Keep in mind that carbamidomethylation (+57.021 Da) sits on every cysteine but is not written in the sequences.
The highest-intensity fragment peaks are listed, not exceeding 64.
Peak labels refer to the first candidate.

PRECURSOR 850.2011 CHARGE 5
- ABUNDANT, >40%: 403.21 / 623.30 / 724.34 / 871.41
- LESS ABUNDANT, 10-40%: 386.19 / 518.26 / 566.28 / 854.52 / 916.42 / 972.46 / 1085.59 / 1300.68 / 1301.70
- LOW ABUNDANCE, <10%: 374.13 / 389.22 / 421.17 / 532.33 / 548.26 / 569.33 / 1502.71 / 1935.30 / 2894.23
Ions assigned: y3 (403.21); y4 (566.28); y5 (623.30); y6 (724.34); y7 (871.41); y8 (972.46); b3 (389.22); b4 (518.26); y3-NH3 (386.19); QEY internal (421.17)
Call: IFQEYIEEKAPGAWQLEDERHMSPEFNTFTGYPMR
Probability: 60%
Lower-ranked matches: none

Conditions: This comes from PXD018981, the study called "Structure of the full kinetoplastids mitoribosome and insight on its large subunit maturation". The study's record names Leishmania tarentolae and Trypanosoma cruzi cruzi. Digestion: trypsin. Acquired on Q Exactive with HCD.